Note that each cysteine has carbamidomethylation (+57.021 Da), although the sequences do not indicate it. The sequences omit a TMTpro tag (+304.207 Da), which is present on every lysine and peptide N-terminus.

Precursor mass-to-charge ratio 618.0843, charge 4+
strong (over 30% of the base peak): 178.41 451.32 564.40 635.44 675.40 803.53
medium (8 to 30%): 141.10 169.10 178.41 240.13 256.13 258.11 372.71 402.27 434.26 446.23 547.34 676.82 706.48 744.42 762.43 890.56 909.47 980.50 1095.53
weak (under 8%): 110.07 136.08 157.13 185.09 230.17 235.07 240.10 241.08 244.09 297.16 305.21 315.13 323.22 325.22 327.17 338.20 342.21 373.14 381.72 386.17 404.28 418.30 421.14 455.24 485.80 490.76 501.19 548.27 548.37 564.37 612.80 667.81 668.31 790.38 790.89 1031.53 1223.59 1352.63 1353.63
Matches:
  ELQSM(ox)ADQEQVSPAAIK (prob. 0.99)
PTMs: oxidation on M5
Chemical formula: C93[13C]14H179N23[15N]4O36S
Theoretical neutral mass: 2468.3078 Da
Precursor error: +0.1 ppm
Explained intensity: 71%
Cleavages seen: 15 of 16
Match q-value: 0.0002
From protein: Pyrroline-5-carboxylate reductase 1, mitochondrial (PYCR1, P32322)
Location: 267-283
Species: Homo sapiens
Residues whose order the peaks leave open: Q10-V11
Fragment ions:
internal-PA-CO 141.10
internal-PA 169.10
internal-SP 185.09
internal-SM(ox) 235.07
internal-QE-H2O 240.10
internal-PAA 240.13
internal-DQ 244.09
internal-SPA 256.13
internal-QE 258.11
whole tag 305.21
internal-ADQ 315.13
internal-SPAA 327.17
internal-DQE 373.14
internal-QEQ 386.17
y5^2+ 402.27
internal-SM(ox)AD 421.14
b1 434.26
y1 451.32
internal-DQEQ 501.19
b2 547.34
y2 564.40
y3 635.44
b3 675.40
y4 706.48
b4-H2O 744.42
b4 762.43
y5 803.53
y6 890.56
b5 909.47
b6 980.50
b7-CH4SO 1031.53
b7 1095.53
b8 1223.59
b9 1352.63
b9 M+1 1353.63

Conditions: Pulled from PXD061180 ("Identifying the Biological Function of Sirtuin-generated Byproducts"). The sample material stems from Homo sapiens. Conditions of this sample: strain: HCT116; material: cell lysate; extract: soluble fraction after 48-58 °C heat gradient; multiplexed treatments: water control, O-acetyl-ADP-ribose, ADP-ribose, nicotinamide, NAD, AMP (1 mM each). Cleaved with trypsin. The measurements used Orbitrap Fusion Lumos as the mass spectrometer and HCD for fragmentation.